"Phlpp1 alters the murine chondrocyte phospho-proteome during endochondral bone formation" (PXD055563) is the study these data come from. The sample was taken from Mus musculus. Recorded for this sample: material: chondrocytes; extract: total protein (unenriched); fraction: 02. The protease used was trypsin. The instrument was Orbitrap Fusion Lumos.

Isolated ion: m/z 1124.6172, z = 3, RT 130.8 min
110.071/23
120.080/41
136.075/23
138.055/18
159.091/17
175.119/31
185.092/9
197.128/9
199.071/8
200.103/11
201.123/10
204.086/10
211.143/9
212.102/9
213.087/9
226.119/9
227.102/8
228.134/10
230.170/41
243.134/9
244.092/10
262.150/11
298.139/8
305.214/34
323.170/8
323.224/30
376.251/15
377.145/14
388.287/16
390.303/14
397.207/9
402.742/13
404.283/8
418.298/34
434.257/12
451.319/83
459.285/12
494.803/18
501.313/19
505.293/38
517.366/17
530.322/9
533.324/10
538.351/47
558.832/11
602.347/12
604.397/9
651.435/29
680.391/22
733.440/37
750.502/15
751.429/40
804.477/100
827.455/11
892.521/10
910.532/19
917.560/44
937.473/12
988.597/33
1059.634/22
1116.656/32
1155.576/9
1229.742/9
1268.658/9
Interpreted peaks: 451.319 is y1 +K[+304.2071]; 538.351 is y2 +S; 651.435 is y3 +I; 750.502 is y4 +V; 910.532 is y5 +C[+57.0215]; 418.298 is b1 +[+304.2071]-L; 517.366 is b2 +V; 604.397 is b3 +S; 733.440 is b4 +E; 804.477 is b5 +A; 917.560 is b6 +I; 988.597 is b7 +A; 1059.634 is b8 +A; 1116.656 is b9 +G; 1229.742 is b10 +I; 892.521 is y5-H2O; 390.303 is a1; 200.103 is int(AAG); 201.123 is int(IS); 228.134 is int(NI); 377.145 is int(FND); 120.080 is imm(F); 305.214 is whole tag
Matches:
#1 [+304.2071]-LVSEAIAAGIFNDLGSGSNIDLC[+57.0215]VISK[+304.2071] - secure, 99%
Modified residues: a TMTpro tag on the N-terminus, carbamidomethylation on C23 and a TMTpro tag on K27 | Formula: C136[13C]14H249N33[15N]4O47S | Calculated mass: 3370.8303 Da | Precursor mass error: -0.2 ppm | Intensity explained: 52% | Backbone bonds with an ion: 15 of 26 | Protein match: Proteasome subunit beta type-7 (Psmb7, P70195) | Residues: 197-223 | Protein's organism: Mus musculus | Neutral mass: 3370.830 Da | Order not shown by the fragments: F11-L22